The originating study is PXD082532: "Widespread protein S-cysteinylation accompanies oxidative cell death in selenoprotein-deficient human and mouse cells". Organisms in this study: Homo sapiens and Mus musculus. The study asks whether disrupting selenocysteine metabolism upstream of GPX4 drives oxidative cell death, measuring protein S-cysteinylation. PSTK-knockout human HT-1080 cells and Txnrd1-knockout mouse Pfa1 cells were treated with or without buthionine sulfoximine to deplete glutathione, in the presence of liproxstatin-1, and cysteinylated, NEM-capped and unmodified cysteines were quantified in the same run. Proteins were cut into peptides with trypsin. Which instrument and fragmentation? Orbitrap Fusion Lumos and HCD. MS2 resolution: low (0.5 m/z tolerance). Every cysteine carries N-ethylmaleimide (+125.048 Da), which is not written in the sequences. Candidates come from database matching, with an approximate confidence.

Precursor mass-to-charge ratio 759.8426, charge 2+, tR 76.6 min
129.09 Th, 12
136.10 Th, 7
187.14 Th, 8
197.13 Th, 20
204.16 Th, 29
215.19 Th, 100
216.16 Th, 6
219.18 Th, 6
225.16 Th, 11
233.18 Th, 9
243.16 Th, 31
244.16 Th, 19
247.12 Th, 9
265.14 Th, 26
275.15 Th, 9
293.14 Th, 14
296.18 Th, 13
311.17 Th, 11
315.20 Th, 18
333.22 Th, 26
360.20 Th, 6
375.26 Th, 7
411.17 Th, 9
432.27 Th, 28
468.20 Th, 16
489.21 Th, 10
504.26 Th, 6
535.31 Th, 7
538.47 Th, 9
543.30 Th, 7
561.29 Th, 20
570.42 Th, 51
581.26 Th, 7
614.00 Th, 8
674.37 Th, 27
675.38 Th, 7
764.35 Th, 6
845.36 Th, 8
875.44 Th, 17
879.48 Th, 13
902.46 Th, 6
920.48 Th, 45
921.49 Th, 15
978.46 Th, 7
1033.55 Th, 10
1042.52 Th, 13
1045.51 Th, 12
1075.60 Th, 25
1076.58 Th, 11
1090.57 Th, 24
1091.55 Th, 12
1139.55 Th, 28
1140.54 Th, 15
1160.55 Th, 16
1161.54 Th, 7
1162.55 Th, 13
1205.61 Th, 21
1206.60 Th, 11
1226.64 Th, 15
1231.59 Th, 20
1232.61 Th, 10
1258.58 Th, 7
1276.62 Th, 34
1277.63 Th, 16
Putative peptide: (ac)-SYSPYDM(ox)LESIR
Confidence in the match: 75%
Runners-up: -
Fragment ions:
570.42 y9^2+
1139.55 y9
265.14 a2
1231.59 b10
1140.54 y9 isotope
1226.64 y10
293.14 b2
879.48 y7
1042.52 y8
1232.61 b10 isotope
275.15 b2-18
614.00 y10^2+
136.10 Imm-Y
375.26 y3
504.26 y4
902.46 b7
764.35 y6